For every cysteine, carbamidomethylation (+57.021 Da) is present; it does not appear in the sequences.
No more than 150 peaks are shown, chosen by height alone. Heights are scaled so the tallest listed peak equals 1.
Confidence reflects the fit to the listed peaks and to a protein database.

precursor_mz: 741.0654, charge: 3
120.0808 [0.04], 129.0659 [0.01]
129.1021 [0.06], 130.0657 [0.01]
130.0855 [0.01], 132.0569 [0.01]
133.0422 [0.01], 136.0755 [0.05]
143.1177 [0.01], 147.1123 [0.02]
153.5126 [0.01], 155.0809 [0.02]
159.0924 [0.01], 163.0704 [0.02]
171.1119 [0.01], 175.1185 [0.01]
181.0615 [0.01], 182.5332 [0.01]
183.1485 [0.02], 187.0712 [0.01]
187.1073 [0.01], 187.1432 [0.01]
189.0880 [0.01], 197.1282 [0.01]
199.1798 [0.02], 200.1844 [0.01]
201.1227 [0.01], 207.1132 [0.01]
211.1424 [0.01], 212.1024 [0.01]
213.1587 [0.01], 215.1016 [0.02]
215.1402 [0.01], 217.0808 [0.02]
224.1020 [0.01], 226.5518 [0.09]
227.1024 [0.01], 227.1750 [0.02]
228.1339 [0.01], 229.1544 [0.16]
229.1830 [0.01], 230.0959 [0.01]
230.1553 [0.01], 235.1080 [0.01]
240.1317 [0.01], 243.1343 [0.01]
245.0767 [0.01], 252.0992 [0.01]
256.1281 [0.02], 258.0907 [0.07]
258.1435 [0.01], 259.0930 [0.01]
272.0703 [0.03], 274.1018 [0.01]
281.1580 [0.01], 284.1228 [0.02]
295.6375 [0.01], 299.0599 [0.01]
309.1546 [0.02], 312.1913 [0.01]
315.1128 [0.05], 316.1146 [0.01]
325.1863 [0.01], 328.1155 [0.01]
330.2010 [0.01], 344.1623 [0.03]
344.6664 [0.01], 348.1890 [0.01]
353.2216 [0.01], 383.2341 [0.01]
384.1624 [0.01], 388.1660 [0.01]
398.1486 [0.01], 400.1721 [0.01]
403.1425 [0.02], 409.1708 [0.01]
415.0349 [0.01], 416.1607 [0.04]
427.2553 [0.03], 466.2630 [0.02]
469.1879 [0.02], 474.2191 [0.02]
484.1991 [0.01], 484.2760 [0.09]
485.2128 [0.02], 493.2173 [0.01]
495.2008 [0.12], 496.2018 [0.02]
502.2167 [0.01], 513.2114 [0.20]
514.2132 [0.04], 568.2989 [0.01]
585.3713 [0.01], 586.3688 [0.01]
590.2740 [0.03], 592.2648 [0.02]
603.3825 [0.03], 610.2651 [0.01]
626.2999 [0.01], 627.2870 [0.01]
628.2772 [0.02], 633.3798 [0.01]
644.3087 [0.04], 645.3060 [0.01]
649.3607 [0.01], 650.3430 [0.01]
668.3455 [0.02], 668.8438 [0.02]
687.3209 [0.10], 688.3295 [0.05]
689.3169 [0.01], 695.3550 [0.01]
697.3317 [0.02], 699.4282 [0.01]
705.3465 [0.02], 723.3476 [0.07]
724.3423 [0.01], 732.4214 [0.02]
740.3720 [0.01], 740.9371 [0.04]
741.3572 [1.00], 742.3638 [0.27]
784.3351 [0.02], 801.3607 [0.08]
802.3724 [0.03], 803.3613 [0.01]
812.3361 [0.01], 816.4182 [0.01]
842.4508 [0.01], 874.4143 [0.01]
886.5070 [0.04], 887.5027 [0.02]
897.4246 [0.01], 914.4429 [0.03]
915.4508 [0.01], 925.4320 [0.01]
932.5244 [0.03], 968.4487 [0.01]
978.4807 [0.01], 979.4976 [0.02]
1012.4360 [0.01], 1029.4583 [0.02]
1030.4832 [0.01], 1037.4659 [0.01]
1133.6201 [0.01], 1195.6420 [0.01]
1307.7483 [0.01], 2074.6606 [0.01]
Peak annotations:
| m/z | ion |
|---|---|
| 120.0808 | F immonium |
| 133.0422 | C(cam) immonium |
| 175.1185 | y1 |
| 295.6375 | y5 2+ |
| 344.1623 | y6 2+ |
| 344.6664 | y6 2+ 13C |
| 493.2173 | y4 |
| 585.3713 | b5-H2O |
| 590.2740 | y5 |
| 603.3825 | b5 |
| 668.3455 | y12 2+ |
| 668.8438 | y12 2+ 13C |
| 687.3209 | y6 |
| 688.3295 | y6 13C |
| 784.3351 | y7-NH3 |
| 801.3607 | y7 |
| 886.5070 | b8 |
| 887.5027 | b8 13C |
| 897.4246 | y8-NH3 |
| 914.4429 | y8 |
| 915.4508 | y8 13C |
| 1307.7483 | b12 |
Peptide: KLFTIPGEPPNLLNPPTGCR
Conf.: 90%
Could also be: none close
Calculated monoisotopic mass: 2220.1725 Da | Precursor error: +0.8 ppm | Cleavages seen: 8 of 19 | From protein: Oligopeptide/dipeptide ABC transporter, ATP-binding protein (Ferpe_1459, H9UDD5)

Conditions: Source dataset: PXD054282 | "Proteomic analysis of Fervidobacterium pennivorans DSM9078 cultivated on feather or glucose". Species of origin: Fervidobacterium pennivorans DSM 9078. The sample: strain: DSM 9078; genome: CP003260. Protease: trypsin. MS used: Orbitrap Exploris 480.